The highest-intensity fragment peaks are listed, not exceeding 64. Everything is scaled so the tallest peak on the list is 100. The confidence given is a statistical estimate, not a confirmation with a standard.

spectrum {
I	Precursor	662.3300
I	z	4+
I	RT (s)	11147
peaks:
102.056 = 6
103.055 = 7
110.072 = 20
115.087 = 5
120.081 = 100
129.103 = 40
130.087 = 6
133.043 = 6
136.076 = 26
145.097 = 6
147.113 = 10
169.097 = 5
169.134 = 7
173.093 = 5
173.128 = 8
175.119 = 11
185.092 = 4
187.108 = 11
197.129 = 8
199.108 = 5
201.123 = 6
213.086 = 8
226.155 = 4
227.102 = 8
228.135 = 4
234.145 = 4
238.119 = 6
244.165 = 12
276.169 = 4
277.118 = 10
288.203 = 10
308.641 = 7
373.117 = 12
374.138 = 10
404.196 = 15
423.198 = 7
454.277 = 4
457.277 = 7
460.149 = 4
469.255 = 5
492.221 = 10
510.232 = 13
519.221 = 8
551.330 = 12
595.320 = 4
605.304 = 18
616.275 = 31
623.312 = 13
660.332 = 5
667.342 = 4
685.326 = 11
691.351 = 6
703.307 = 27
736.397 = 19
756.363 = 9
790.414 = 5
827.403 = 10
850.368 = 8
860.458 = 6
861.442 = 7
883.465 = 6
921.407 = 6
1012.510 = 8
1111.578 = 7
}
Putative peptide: DVAHSIIFEVKLPEM(+15.99)AFSPDC(+57.02)PK
Match confidence: near certain
Alternatives: nothing close
Mods: oxidation on M15 and carbamidomethylation on C21
Molecular formula: C119H184N28O36S2
Calculated monoisotopic mass: 2645.2869 Da
Precursor error: +1.5 ppm
Source protein: Ubiquitin-like modifier-activating enzyme ATG7 (ATG7, O95352)
Location: 278-300
Measured neutral mass: 2645.291 Da
Order taken from the database: D1-H4, K11-M15
Fragment assignments:
mz,ion
120.081,Imm-F
129.103,y1-H2O
616.275,y5
703.307,y6
110.072,Imm-H
736.397,b7
605.304,b6-H2O
404.196,y3
623.312,b6
510.232,b5
373.117,internal-PDC(+57.02)
244.165,y2
187.108,a2
374.138,internal-PEM(+15.99)
492.221,b5-H2O
277.118,internal-FE
147.113,y1
850.368,y7
173.128,internal-SI-CO
519.221,y4
1012.510,b9
227.102,internal-PE
213.086,internal-PD
308.641,y5 2+
1111.578,b10
423.198,b4
133.043,Imm-C(cam)
201.123,internal-SI
102.056,Imm-E
921.407,y8
883.465,b8
130.087,y1-NH3
199.108,internal-PE-CO
460.149,internal-SPDC(+57.02)
226.155,y2-H2O
185.092,internal-SP
595.320,a6

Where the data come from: Sample origin: Homo sapiens. Conditions of this sample: material: primary fibroblasts; treatment: interleukin 1-beta; extract: cytoplasmic fraction; method: Q Exactive, data-dependent, label-free. Digestion enzyme: trypsin. Precursor fragmentation: HCD.